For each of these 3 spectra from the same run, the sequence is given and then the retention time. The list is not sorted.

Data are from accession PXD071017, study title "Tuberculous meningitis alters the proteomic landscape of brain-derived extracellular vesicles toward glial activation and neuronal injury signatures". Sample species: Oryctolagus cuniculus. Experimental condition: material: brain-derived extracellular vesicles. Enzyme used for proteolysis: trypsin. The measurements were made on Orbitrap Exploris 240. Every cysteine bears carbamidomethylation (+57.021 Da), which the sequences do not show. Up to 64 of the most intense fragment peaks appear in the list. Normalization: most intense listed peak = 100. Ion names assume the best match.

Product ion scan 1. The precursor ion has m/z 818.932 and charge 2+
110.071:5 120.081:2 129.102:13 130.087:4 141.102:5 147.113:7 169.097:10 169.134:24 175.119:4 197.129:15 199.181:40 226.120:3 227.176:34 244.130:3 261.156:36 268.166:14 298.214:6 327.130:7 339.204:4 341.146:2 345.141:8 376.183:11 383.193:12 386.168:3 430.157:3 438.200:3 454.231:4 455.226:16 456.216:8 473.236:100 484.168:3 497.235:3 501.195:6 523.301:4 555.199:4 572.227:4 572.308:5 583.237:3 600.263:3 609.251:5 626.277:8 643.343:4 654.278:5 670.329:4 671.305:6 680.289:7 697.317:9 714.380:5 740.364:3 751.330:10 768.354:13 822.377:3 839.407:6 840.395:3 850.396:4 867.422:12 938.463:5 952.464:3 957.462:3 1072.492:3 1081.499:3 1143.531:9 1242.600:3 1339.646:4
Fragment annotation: y1+ 147.113; y2+ 261.156; y3+ 376.183; y4+ 473.236; y5+ 572.308; y6+ 643.343; y7+ 714.380; y9+ 957.462; y10+ 1072.492; y11+ 1143.531; y12+ 1242.600; y13+ 1339.646; y13++ 670.329; b2+ 227.176; b3+ 298.214; y1-H2O+ 129.102; y1-NH3+ 130.087; y2-NH3+ 244.130; y4-H2O+ 455.226; a2+ 199.181; int. AP-CO 141.102; int. AP 169.097; int. PV-CO 169.134; int. PV 197.129; int. APV 268.166; int. PN[Deamidated]N 327.130; int. APVA 339.204; int. PVAD 383.193; int. NEAA 386.168; int. ADNE 430.157; int. PVADN 497.235; int. PVADNE 626.277
Top hit: LIAPVADNEAAVPN[Deamidated]NK - good, 90%; or LIAPVADNEAAVPNN[Deamidated]K - speculative, 5%
The site of the modification is ambiguous.
Retention time: 42.9 min

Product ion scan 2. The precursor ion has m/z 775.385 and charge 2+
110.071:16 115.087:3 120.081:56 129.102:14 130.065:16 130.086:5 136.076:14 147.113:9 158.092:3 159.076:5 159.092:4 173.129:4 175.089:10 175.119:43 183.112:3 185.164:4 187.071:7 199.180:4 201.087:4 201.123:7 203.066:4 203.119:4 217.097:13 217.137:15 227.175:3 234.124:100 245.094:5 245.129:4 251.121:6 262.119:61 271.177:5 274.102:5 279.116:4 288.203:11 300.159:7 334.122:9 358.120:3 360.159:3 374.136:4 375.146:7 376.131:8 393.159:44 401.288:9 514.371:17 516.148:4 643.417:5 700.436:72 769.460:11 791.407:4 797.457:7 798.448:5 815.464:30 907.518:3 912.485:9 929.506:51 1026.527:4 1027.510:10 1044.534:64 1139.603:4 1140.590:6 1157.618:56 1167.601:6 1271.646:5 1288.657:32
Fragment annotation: y1+ 175.119; y2+ 288.203; y3+ 401.288; y4+ 514.371; y5+ 643.417; y6+ 700.436; y7+ 815.464; y8+ 929.506; y9+ 1044.534; y10+ 1157.618; y11+ 1288.657; b2+ 262.119; b3+ 393.159; y1-NH3+ 158.092; y2-NH3+ 271.177; y7-H2O+ 797.457; y8-NH3+ 912.485; y9-H2O+ 1026.527; y9-NH3+ 1027.510; y10-H2O+ 1139.603; y10-NH3+ 1140.590; b2-NH3+ 245.094; b3-H2O+ 375.146; b3-NH3+ 376.131; a2+ 234.124; int. GE-CO 159.076; int. GE 187.071; int. LL-CO 199.180; int. LL 227.175; int. FM-CO 251.121; int. FM 279.116; int. MLD 360.159; imm. F 120.081
Top hit: NFMLDNN[Deamidated]GELLIR - firm, 99%
Retention time: 65.5 min

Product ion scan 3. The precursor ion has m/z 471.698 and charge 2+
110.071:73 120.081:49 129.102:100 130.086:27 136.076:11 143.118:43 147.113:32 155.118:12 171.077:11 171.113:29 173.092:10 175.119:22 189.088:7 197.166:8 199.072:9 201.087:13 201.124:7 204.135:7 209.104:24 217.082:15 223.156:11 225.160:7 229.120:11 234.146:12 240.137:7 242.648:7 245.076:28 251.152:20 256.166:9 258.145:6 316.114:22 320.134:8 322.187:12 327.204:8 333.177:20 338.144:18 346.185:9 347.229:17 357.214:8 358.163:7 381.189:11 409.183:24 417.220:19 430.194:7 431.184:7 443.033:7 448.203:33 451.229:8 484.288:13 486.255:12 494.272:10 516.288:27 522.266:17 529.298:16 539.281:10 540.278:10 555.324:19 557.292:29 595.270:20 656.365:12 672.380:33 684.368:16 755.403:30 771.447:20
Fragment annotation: y1+ 147.113; y3+ 333.177; y4+ 448.203; y5+ 595.270; b2+ 217.082; y1-H2O+ 129.102; y1-NH3+ 130.086; y2-H2O+ 258.145; y4-H2O+ 430.194; b2-H2O+ 199.072; a2+ 189.088; imm. F 120.081
Top hit: ESMFN[Deamidated]GEK - firm, 99%
Retention time: 29.6 min